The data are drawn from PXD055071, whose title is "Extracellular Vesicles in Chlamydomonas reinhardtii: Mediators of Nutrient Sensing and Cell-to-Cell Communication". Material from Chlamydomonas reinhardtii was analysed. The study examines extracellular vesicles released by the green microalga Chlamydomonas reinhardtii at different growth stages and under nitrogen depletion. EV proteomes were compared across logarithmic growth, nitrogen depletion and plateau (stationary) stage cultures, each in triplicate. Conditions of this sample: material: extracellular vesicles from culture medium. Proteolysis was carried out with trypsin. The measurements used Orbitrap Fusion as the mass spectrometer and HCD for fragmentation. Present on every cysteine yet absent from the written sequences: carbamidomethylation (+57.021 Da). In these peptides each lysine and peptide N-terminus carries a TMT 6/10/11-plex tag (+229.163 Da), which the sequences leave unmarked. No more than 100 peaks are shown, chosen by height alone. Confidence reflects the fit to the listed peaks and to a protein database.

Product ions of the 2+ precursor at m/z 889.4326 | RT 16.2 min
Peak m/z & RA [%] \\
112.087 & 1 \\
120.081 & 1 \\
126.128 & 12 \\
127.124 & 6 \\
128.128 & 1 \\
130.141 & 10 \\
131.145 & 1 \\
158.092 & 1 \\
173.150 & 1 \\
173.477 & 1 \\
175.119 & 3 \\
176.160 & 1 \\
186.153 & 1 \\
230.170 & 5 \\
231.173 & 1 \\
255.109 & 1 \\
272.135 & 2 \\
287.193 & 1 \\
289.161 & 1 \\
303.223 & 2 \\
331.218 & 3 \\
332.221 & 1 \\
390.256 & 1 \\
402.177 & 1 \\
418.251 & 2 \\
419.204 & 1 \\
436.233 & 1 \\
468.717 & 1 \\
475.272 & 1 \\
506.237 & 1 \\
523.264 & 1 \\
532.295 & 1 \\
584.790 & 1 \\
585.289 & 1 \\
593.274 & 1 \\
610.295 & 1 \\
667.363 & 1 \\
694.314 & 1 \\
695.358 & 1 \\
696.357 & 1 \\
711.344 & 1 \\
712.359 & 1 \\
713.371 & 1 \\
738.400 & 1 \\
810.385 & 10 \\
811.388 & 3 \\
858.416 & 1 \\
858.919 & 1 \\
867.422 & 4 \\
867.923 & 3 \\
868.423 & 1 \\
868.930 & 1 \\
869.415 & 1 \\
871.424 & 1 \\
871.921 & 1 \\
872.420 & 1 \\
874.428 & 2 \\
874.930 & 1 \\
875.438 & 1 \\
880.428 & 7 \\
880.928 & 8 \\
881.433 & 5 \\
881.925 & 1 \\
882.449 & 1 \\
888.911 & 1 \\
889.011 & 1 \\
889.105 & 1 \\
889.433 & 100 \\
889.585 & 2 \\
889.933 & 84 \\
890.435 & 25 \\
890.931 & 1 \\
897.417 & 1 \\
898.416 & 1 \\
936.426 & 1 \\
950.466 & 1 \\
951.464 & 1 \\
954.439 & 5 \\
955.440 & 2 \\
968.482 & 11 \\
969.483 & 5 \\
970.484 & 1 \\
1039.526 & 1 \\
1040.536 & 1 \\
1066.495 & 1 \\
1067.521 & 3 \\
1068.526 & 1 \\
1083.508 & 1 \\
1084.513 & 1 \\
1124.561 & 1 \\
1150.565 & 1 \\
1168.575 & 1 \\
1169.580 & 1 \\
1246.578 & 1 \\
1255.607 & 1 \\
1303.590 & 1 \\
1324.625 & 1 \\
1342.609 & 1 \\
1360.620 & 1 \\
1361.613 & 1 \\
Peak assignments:
112.087 imm(R-NH3)
120.081 imm(F)
126.128 reporter ion
127.124 reporter ion
128.128 reporter ion
130.141 reporter ion
131.145 reporter ion
158.092 y1-NH3
175.119 y1
230.170 intact tag
231.173 intact tag isotope
272.135 y2-NH3
289.161 y2
303.223 a1
331.218 b1
332.221 b1 isotope
390.256 a2
418.251 b2
419.204 y3-NH3
436.233 y3
475.272 b3
506.237 y4-NH3
523.264 y4
532.295 b4
593.274 y5-NH3
610.295 y5
667.363 a5
694.314 y6-NH3
695.358 b5
696.357 b5 isotope
711.344 y6
810.385 b6
811.388 b6 isotope
880.428 prec-H2O 2+
880.928 prec-H2O 2+ isotope
881.433 prec-H2O 2+ 2nd isotope
889.433 prec 2+
889.933 prec 2+ isotope
890.435 prec 2+ 2nd isotope
890.931 prec 2+ 3rd isotope
897.417 b7
898.416 b7 isotope
936.426 b8-H2O
950.466 y9-H2O
951.464 y9-H2O isotope
954.439 b8
955.440 b8 isotope
968.482 y9
969.483 y9 isotope
970.484 y9 2nd isotope
1039.526 a9
1040.536 a9 isotope
1067.521 b9
1068.526 b9 isotope
1083.508 y10
1084.513 y10 isotope
1150.565 b10-H2O
1168.575 b10
1169.580 b10 isotope
1246.578 y11
1255.607 b11
1303.590 y12
1324.625 b12-H2O
1360.620 y13
1361.613 y13 isotope
Peptide call: TSGGYDSGITSSFNR - 99%
Chemical formula: C72[13C]4H117N20[15N]O28
Calculated monoisotopic mass: 1776.8481 Da
Share of listed intensity explained: 92%
Cleavages seen: 14 of 14
Measured neutral mass: 1776.851 Da